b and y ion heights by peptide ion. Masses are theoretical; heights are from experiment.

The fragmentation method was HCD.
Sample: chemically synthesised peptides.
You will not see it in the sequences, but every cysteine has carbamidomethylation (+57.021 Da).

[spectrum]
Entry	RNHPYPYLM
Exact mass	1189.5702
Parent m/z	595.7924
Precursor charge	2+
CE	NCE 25
# m/z | Rel. Int. | assignment
150.058 | 7 | y1
263.142 | 16 | y2
271.151 | 3 | b2
334.667 | 18 | b5++
383.193 | 11 | b6++
408.210 | 28 | b3
426.206 | 2 | y3
464.725 | 81 | b7++
505.263 | 3 | b4
521.267 | 65 | b8++
523.258 | 51 | y4
668.326 | 100 | b5
686.322 | 3 | y5
765.379 | 2 | b6
783.375 | 13 | y6
920.433 | 2 | y7
928.442 | 30 | b7
1041.526 | 9 | b8

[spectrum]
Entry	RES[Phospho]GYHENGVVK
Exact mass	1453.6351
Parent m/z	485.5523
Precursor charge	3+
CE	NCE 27
# m/z | Rel. Int. | assignment
147.113 | 51 | y1
173.128 | 100 | y3++
246.181 | 20 | y2
286.151 | 5 | b2
391.711 | 27 | y7++
402.271 | 3 | y4
405.650 | 14 | b6++
470.171 | 7 | b7++
473.243 | 3 | y8++
501.754 | 15 | y9++
516.314 | 13 | y5
527.193 | 8 | b8++
555.704 | 71 | b9++
605.238 | 52 | b10++
645.357 | 32 | y6
654.772 | 15 | b11++
673.234 | 10 | b5
782.416 | 3 | y7
810.293 | 3 | b6

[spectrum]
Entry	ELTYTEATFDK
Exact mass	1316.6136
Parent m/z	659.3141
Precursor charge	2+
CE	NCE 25
# m/z | Rel. Int. | assignment
147.113 | 6 | y1
243.134 | 38 | b2
262.140 | 12 | y2
344.182 | 16 | b3
406.195 | 2 | y7++
409.208 | 14 | y3
487.727 | 11 | y8++
507.245 | 2 | b4
510.256 | 20 | y4
538.251 | 12 | y9++
581.293 | 30 | y5
594.793 | 2 | y10++
710.336 | 43 | y6
811.383 | 100 | y7
974.447 | 47 | y8
1075.494 | 63 | y9

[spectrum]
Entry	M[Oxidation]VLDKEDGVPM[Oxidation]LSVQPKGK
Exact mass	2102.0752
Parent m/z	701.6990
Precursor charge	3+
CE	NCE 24
# m/z | Rel. Int. | assignment
147.113 | 1 | y1
204.134 | 2 | y2
247.111 | 3 | b2
360.195 | 2 | b3
429.282 | 6 | y4
502.242 | 1 | b9++
550.810 | 100 | y10++
557.341 | 2 | y5
624.286 | 3 | b11++
628.855 | 1 | y12++
656.409 | 3 | y6
680.828 | 1 | b12++
724.344 | 2 | b13++
732.360 | 1 | b6
743.441 | 8 | y7
750.890 | 1 | y14++
814.937 | 2 | y15++
847.387 | 2 | b7
856.525 | 5 | y8
872.451 | 2 | y16++
904.408 | 5 | b8
1003.477 | 34 | b9
1100.613 | 9 | y10

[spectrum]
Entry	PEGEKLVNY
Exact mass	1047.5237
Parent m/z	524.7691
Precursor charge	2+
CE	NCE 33
# m/z | Rel. Int. | assignment
182.081 | 82 | y1
227.103 | 100 | b2
284.124 | 16 | b3
296.124 | 73 | y2
327.676 | 7 | b6++
377.211 | 19 | b7++
411.721 | 41 | y7++
413.167 | 58 | b4
434.232 | 12 | b8++
508.277 | 5 | y4
541.262 | 56 | b5
654.346 | 68 | b6
753.414 | 94 | b7
765.414 | 6 | y6
822.436 | 89 | y7
867.457 | 27 | b8
951.478 | 67 | y8

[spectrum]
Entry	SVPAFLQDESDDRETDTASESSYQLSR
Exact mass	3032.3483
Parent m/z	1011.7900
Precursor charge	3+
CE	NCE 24
# m/z | Rel. Int. | assignment
187.108 | 23 | b2
840.421 | 15 | y7
922.917 | 15 | y16++
969.464 | 8 | y8
980.430 | 8 | y17++
1023.946 | 15 | y18++
1056.496 | 23 | y9
1088.467 | 23 | y19++
1127.533 | 8 | y10
1145.981 | 46 | y20++
1210.010 | 46 | y21++
1228.580 | 15 | y11
1266.552 | 54 | y22++
1340.086 | 46 | y23++
1375.605 | 15 | y24++
1424.131 | 100 | y25++

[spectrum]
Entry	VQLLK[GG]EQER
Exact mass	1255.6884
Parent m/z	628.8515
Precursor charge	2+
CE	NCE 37
# m/z | Rel. Int. | assignment
175.119 | 22 | y1
228.134 | 79 | b2
304.162 | 7 | y2
341.218 | 18 | b3
402.204 | 4 | y5++
432.220 | 22 | y3
458.746 | 6 | y6++
515.288 | 1 | y7++
541.796 | 1 | b8++
561.263 | 45 | y4
803.401 | 66 | y5
916.485 | 71 | y6
1029.569 | 100 | y7
1157.627 | 5 | y8

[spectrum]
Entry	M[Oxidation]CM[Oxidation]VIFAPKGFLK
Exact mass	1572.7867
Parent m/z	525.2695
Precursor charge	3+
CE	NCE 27
# m/z | Rel. Int. | assignment
147.113 | 65 | y1
260.197 | 10 | y2
308.073 | 27 | b2
345.221 | 71 | y6++
380.739 | 41 | y7++
454.274 | 57 | y8++
455.109 | 12 | b3
464.287 | 11 | y4
510.816 | 61 | y9++
554.177 | 56 | b4
560.350 | 71 | y10++
592.382 | 11 | y5
633.868 | 82 | y11++
657.806 | 14 | b11++
689.434 | 100 | y6
713.883 | 40 | y12++
760.472 | 35 | y7
814.330 | 28 | b6
885.367 | 18 | b7
907.540 | 52 | y8
1020.624 | 14 | y9

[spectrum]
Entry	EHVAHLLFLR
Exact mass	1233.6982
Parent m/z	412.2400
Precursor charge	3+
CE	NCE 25
# m/z | Rel. Int. | assignment
175.119 | 9 | y1
267.109 | 14 | b2
274.681 | 2 | y4++
287.640 | 14 | b5++
288.203 | 9 | y2
331.223 | 3 | y5++
344.182 | 10 | b6++
366.177 | 5 | b3
399.753 | 28 | y6++
400.724 | 2 | b7++
435.271 | 100 | y3
437.214 | 6 | b4
484.806 | 36 | y8++
548.355 | 90 | y4
553.335 | 4 | y9++
574.273 | 22 | b5
661.440 | 35 | y5
687.357 | 4 | b6
798.498 | 2 | y6
869.536 | 2 | y7

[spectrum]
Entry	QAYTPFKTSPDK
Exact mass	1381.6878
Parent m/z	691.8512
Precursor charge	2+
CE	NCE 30
# m/z | Rel. Int. | assignment
147.113 | 14 | y1
200.103 | 29 | b2
262.140 | 4 | y2
359.193 | 22 | y3
363.166 | 22 | b3
446.225 | 18 | y4
460.248 | 30 | y8++
464.214 | 8 | b4
510.772 | 10 | y9++
547.272 | 14 | y5
592.303 | 12 | y10++
618.798 | 3 | b11++
627.822 | 5 | y11++
675.367 | 13 | y6
822.436 | 7 | y7
919.488 | 100 | y8
1020.536 | 26 | y9
1024.510 | 3 | b9
1183.599 | 31 | y10
1236.589 | 2 | b11

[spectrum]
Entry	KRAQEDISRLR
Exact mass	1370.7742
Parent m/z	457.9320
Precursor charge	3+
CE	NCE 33
# m/z | Rel. Int. | assignment
175.119 | 29 | y1
266.172 | 4 | y4++
285.203 | 3 | b2
288.203 | 4 | y2
307.174 | 2 | b5++
322.714 | 100 | y5++
356.240 | 2 | b3
364.688 | 10 | b6++
380.227 | 14 | y6++
421.230 | 3 | b7++
484.299 | 3 | b4
531.336 | 3 | y4
542.797 | 12 | b9++
544.296 | 25 | y9++
599.339 | 4 | b10++
613.342 | 7 | b5
728.369 | 50 | b6

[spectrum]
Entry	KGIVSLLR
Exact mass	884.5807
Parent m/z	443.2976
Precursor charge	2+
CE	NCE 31
# m/z | Rel. Int. | assignment
175.119 | 10 | y1
186.124 | 5 | b2
288.203 | 3 | y2
299.208 | 6 | b3
398.276 | 3 | b4
401.287 | 3 | y3
488.319 | 29 | y4
587.388 | 43 | y5
598.392 | 1 | b6
700.472 | 21 | y6
757.493 | 100 | y7

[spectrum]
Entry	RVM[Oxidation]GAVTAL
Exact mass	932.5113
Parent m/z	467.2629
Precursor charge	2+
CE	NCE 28
# m/z | Rel. Int. | assignment
132.102 | 60 | y1
203.139 | 54 | y2
230.620 | 1 | b4++
256.177 | 1 | b2
266.139 | 14 | b5++
304.187 | 11 | y3
315.673 | 4 | b6++
366.197 | 29 | b7++
401.716 | 4 | b8++
403.212 | 3 | b3
460.234 | 6 | b4
531.271 | 35 | b5
630.339 | 70 | b6
731.387 | 100 | b7
802.424 | 95 | b8

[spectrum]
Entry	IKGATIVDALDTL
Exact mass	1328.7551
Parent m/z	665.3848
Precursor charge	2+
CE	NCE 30
# m/z | Rel. Int. | assignment
132.102 | 26 | y1
233.150 | 100 | y2
242.186 | 12 | b2
348.177 | 11 | y3
370.245 | 7 | b4
399.740 | 12 | b8++
435.258 | 11 | b9++
461.261 | 3 | y4
471.293 | 16 | b5
549.314 | 17 | b11++
584.377 | 30 | b6
599.838 | 22 | b12++
647.325 | 3 | y6
683.445 | 35 | b7
798.472 | 32 | b8
869.509 | 62 | b9
982.593 | 32 | b10
1097.620 | 59 | b11
1198.668 | 8 | b12